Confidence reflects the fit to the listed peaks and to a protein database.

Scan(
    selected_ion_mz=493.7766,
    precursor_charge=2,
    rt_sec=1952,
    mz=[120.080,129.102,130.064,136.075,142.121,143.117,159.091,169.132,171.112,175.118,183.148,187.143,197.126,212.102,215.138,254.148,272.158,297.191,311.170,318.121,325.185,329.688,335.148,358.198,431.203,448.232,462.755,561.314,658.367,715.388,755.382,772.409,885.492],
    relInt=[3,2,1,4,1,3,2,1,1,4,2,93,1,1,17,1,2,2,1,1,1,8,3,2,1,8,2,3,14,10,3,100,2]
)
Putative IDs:
* TLGGPILC(cam)R, 99%
Mods: carbamidomethylation on C8
Chemical formula: C42H75N13O12S
Monoisotopic mass: 985.5379 Da
Precursor error: +0.8 ppm
Bonds covered: 8 of 8
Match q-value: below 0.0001
Protein match: DIOX_N domain-containing protein (lin-40, O61907)
Position in protein: 470-478
Measured neutral mass: 985.539 Da
Residues the ladder does not order: none
Peak assignments:
ion	m/z
LG-28 internal	143.117
LG internal	171.112
y1	175.118
a2	187.143
b2-18	197.126
GGP internal	212.102
b2	215.138
b3-18	254.148
b3	272.158
b4-18	311.170
y2-17	318.121
LGGP internal	325.185
y5^2	329.688
y2	335.148
y6^2	358.198
y3-17	431.203
y3	448.232
y4	561.314
y5	658.367
y6	715.388
y7-17	755.382
y7	772.409
y8	885.492

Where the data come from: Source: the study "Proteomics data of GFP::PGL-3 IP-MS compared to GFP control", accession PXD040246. The biological source of the sample is Caenorhabditis elegans. The sample: material: embryos; treatment: heat stress (26 °C); extract: GFP-Trap immunoprecipitation. Peptides were generated by digestion with trypsin. The instrument in this experiment was Orbitrap Exploris 480; ions were fragmented by HCD.